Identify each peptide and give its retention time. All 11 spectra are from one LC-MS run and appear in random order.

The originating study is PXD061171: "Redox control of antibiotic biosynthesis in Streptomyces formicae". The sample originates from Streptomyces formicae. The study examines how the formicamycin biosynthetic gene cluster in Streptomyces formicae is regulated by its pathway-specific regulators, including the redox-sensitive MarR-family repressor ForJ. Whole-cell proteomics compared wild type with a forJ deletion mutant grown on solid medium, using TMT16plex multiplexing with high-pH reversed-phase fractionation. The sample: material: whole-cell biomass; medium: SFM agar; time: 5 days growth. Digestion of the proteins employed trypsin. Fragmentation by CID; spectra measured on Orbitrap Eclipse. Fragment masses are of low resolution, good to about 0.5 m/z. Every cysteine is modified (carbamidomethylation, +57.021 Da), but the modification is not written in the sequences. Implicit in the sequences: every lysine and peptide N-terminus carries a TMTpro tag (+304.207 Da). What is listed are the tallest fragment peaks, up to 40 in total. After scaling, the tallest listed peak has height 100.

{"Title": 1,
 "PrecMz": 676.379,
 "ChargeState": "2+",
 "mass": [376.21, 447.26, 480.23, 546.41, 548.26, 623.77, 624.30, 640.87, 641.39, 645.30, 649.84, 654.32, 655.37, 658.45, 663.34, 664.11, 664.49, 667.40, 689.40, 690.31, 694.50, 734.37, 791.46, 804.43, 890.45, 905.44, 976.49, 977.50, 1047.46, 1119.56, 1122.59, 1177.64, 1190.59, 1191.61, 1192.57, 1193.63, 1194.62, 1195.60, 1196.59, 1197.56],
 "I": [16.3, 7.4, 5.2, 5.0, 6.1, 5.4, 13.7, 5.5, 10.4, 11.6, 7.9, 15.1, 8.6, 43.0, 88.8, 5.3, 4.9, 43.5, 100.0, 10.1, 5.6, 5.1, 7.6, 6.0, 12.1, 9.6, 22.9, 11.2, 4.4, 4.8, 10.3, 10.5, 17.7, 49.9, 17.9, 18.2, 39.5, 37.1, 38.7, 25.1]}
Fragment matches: 689.40 (y7), 804.43 (y8 +D), 905.44 (y9 +T), 976.49 (y10 +A), 376.21 (b1 +A), 447.26 (b2 +A), 548.26 (b3 +T), 663.34 (b4 +D), 734.37 (b5 +A), 791.46 (b6 +G), 890.45 (b7 +V), 1177.64 (b10 +SVT), 645.30 (b4-18), 667.40 (precursor-18^2), 690.31 (y7 13C)
Suggested sequence: AATDAGVSVTR (0.99)
Recorded at 43.7 min

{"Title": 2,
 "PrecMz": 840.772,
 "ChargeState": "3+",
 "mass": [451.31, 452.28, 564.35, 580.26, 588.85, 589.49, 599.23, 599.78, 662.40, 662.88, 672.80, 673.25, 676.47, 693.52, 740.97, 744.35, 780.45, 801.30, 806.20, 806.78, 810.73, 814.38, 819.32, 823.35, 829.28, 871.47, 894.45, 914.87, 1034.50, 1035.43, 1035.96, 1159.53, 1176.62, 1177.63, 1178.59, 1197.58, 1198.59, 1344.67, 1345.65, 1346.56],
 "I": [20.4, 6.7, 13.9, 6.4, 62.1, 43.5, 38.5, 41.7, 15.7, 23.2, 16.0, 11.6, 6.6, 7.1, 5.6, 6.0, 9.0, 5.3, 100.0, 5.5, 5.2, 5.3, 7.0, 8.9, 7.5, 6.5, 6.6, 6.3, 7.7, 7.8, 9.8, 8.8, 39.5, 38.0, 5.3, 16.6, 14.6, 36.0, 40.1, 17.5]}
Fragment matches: 451.31 (y1 +K), 564.35 (y2 +L), 693.52 (y3 +E), 780.45 (y4 +S), 894.45 (y5 +N), 1176.62 (y8 +PGQ), 588.85 (y8^2), 662.40 (y9^2 +F), 744.35 (y10^2 +Y), 819.32 (b4), 1034.50 (b6 +TN), 1197.58 (b7 +Y), 1344.67 (b8 +F), 672.80 (b8^2), 814.38 (b11^2 +PGQ), 1035.96 (b15^2), 676.47 (y3-17), 1159.53 (y8-17), 740.97 (b10-18^2), 452.28 (y1 13C), 1198.59 (b7 13C)
Suggested sequence: WAEQTNYFPGQNSELK (0.99)
Recorded at 77.3 min

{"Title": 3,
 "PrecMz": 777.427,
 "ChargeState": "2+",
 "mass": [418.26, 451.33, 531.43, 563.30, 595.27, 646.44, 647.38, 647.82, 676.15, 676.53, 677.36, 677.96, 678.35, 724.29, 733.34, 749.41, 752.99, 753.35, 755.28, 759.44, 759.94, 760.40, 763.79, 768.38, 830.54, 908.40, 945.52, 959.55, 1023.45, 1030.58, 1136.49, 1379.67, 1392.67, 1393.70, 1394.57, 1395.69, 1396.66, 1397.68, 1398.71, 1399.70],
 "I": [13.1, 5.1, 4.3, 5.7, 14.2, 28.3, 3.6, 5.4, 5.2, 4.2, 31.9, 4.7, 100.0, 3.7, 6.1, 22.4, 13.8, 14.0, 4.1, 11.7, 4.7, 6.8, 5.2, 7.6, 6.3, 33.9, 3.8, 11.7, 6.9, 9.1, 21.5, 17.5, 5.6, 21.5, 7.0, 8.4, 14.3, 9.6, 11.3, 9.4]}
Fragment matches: 595.27 (y5), 724.29 (y6 +E), 908.40 (y8 +AL), 1023.45 (y9 +D), 1136.49 (y10 +L), 418.26 (b1 +I), 531.43 (b2 +L), 646.44 (b3 +D), 830.54 (b5 +AL), 959.55 (b6 +E), 1030.58 (b7 +A), 1379.67 (b10 +YAD), 768.38 (precursor-18^2), 647.38 (b3 13C)
Suggested sequence: ILDALEAYADR (0.99)
Recorded at 98.6 min

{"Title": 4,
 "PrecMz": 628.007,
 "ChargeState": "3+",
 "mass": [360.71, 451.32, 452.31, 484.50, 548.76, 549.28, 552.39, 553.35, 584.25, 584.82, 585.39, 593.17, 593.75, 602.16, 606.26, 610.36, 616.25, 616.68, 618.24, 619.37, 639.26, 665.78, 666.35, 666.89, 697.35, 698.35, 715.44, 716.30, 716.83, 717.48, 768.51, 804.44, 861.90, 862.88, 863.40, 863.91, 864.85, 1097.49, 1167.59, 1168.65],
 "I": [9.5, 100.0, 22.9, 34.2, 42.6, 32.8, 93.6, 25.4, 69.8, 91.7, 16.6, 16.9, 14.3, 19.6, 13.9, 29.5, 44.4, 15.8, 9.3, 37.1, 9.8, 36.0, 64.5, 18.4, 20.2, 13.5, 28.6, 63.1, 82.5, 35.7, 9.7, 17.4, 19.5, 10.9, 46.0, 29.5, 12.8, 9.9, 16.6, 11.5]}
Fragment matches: 451.32 (y1 +K), 552.39 (y2 +T), 715.44 (y3 +Y), 618.24 (b3 +LEA), 804.44 (b5 +EG), 484.50 (b6^2 +Y), 548.76 (b7^2 +E), 1167.59 (b8 +A), 584.25 (b8^2), 665.78 (b9^2 +Y), 716.83 (b10^2 +T), 697.35 (y3-18), 768.51 (y4-18), 452.31 (y1 13C), 553.35 (y2 13C), 1168.65 (b8 13C)
Suggested sequence: LEAEGYEAYTK (0.99)
Recorded at 66.2 min

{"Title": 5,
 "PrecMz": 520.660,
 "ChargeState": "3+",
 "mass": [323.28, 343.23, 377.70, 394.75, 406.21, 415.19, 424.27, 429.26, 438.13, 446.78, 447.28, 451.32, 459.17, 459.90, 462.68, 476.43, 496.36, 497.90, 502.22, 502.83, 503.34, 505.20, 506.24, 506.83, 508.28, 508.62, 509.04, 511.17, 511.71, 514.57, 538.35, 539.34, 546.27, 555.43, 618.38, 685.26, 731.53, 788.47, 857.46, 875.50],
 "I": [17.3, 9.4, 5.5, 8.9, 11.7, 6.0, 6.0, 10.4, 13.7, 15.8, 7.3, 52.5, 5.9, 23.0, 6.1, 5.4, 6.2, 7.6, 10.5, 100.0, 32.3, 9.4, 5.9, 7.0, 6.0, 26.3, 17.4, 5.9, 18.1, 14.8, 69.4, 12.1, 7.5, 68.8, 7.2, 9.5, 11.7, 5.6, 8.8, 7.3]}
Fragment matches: 451.32 (y1 +K), 538.35 (y2 +S), 685.26 (y3 +F), 343.23 (y3^2), 415.19 (y5^2 +GS), 406.21 (b1 +T), 505.20 (b2 +V), 618.38 (b3 +L), 731.53 (b4 +L), 788.47 (b5 +G), 394.75 (b5^2), 875.50 (b6 +S), 438.13 (b6^2), 511.71 (b7^2 +F), 555.43 (b8^2 +S), 377.70 (y4-18^2), 429.26 (b6-18^2), 502.83 (b7-18^2), 546.27 (b8-18^2), 539.34 (y2 13C)
Suggested sequence: TVLLGSFSK (0.99)
Recorded at 80.4 min

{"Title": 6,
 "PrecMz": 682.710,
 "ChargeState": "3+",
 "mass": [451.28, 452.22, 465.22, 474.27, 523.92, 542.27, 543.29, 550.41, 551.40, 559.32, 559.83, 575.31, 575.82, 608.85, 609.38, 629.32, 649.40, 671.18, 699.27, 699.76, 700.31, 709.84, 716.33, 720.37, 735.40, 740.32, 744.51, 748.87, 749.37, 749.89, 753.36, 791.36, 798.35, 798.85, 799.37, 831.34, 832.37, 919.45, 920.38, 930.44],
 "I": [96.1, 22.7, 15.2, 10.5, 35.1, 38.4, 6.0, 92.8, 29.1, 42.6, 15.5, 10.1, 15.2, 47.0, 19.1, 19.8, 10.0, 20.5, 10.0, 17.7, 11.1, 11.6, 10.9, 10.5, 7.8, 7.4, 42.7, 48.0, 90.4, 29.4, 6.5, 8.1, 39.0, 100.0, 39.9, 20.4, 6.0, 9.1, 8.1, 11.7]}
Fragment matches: 451.28 (y1 +K), 550.41 (y2 +V), 735.40 (y12^2), 465.22 (b1 +C), 720.37 (b4 +LAA), 919.45 (b7 +AGA), 749.37 (b12^2), 798.85 (b13^2 +V), 575.31 (b9-18^2), 649.40 (y3 or b3), 699.27 (b11^2 or y11^2), 791.36 (b5 or y13^2), 452.22 (y1 13C), 551.40 (y2 13C)
Suggested sequence: CLAAAGATFDDVVK (0.99)
Recorded at 79.9 min

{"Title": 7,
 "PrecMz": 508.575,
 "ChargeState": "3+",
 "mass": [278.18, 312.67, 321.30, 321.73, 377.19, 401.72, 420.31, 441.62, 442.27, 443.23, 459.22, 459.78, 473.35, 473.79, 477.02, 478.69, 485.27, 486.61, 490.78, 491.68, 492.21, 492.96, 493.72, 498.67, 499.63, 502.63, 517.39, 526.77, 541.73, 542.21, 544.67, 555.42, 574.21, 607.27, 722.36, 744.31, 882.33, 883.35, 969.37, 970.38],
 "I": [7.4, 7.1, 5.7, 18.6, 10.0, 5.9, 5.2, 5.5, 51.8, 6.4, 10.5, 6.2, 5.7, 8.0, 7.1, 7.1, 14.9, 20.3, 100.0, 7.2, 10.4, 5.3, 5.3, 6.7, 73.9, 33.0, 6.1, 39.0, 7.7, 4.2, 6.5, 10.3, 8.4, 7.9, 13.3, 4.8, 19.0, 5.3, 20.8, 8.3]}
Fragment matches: 377.19 (y3 +TTR), 492.21 (y4 +D), 607.27 (y5 +D), 722.36 (y6 +D), 882.33 (y7 +C), 441.62 (y7^2), 969.37 (y8 +S), 485.27 (y8^2), 541.73 (y9^2 +I), 442.27 (b1 +H), 555.42 (b2 +I), 278.18 (b2^2), 321.73 (b3^2 +S), 401.72 (b4^2 +C), 459.22 (b5^2 +D), 574.21 (b7^2 +DD), 502.63 (precursor-18^3), 443.23 (b1 13C), 883.35 (y7 13C), 970.38 (y8 13C)
Suggested sequence: HISCDDDTTR (0.99)
Recorded at 32.2 min

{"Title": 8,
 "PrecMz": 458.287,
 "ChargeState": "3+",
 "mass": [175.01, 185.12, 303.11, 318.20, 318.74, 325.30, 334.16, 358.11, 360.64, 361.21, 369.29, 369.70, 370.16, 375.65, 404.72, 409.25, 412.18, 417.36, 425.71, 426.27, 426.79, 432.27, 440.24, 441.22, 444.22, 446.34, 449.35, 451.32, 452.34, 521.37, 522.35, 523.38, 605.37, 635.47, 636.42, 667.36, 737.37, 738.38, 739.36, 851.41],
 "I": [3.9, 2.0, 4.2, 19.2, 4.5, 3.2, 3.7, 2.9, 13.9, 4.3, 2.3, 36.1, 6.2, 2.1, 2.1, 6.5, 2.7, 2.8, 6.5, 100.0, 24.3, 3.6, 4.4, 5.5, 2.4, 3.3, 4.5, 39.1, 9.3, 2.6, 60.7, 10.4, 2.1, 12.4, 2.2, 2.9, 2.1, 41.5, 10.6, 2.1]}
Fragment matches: 451.32 (y1 +K), 522.35 (y2 +A), 635.47 (y3 +I), 318.20 (y3^2), 667.36 (b3 +FNT), 738.38 (b4 +A), 369.70 (b4^2), 851.41 (b5 +I), 426.27 (b5^2), 360.64 (b4-18^2), 417.36 (b5-18^2), 523.38 (y2 13C), 636.42 (y3 13C), 739.36 (b4 13C)
Suggested sequence: FNTAIAK (0.99)
Recorded at 64.5 min

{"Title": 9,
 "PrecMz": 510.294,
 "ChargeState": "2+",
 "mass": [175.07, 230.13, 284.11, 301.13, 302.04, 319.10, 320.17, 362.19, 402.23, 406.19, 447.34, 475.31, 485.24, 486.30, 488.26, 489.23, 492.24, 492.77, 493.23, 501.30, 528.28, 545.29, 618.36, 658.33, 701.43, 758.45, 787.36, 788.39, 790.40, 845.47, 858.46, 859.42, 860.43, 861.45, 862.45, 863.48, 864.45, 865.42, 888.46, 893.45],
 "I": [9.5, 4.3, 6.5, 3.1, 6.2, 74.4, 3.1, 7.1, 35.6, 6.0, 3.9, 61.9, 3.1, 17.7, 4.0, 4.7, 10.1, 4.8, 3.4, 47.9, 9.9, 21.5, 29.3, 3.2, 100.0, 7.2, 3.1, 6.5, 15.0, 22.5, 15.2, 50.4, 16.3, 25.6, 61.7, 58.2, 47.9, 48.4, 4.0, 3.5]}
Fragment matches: 175.07 (y1 +R), 319.10 (y3 +GS), 545.29 (y5 +PE), 658.33 (y6 +I), 362.19 (b1 +G), 475.31 (b2 +I), 701.43 (b4 +PE), 758.45 (b5 +G), 845.47 (b6 +S), 301.13 (y3-18), 528.28 (y5-17), 447.34 (a2), 501.30 (precursor-18^2)
Suggested sequence: GIPEGSR (0.99)
Recorded at 38.6 min

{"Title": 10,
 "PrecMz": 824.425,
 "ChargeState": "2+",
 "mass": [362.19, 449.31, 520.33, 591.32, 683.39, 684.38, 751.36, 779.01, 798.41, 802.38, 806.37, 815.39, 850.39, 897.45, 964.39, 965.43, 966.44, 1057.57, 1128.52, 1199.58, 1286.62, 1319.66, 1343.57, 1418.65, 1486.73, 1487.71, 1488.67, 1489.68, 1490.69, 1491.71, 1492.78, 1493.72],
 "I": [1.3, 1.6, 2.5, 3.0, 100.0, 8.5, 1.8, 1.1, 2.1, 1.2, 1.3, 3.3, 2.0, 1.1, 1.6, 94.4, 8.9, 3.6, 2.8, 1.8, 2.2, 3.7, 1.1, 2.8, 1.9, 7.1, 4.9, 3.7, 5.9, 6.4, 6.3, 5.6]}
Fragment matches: 683.39 (y7), 798.41 (y8 +D), 1057.57 (y10 +CV), 1128.52 (y11 +A), 1199.58 (y12 +A), 1286.62 (y13 +S), 362.19 (b1 +G), 449.31 (b2 +S), 520.33 (b3 +A), 591.32 (b4 +A), 751.36 (b5 +C), 850.39 (b6 +V), 965.43 (b7 +D), 1319.66 (b11), 815.39 (precursor-18^2), 684.38 (y7 13C), 966.44 (b7 13C)
Suggested sequence: GSAACVDPTGVGPR (0.99)
Recorded at 49.1 min

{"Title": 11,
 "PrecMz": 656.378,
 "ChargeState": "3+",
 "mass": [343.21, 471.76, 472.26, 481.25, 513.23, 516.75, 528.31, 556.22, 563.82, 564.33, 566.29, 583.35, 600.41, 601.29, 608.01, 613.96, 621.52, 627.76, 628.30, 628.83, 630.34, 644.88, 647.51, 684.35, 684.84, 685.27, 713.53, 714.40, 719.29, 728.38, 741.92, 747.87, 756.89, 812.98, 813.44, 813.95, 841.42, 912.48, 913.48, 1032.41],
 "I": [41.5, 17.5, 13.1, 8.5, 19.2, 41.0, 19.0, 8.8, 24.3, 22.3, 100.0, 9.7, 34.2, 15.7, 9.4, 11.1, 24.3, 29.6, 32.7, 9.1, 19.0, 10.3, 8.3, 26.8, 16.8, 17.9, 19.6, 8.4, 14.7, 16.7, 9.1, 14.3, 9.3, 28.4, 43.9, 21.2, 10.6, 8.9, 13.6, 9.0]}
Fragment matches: 343.21 (y3 +PAR), 600.41 (y6 +SGI), 713.53 (y7 +L), 841.42 (y8 +Q), 912.48 (y9 +A), 556.22 (b2 +NH), 471.76 (b5^2 +LLC), 563.82 (b7^2 +LA), 628.30 (b8^2 +Q), 684.35 (b9^2 +L), 728.38 (b10^2 +S), 756.89 (b11^2 +G), 813.44 (b12^2 +I), 583.35 (y6-17), 513.23 (y5 or y10^2), 528.31 (a2 or b6^2), 601.29 (y6 13C), 714.40 (y7 13C)
Suggested sequence: NHLLCLAQLSGIPAR (0.99)
Recorded at 78.7 min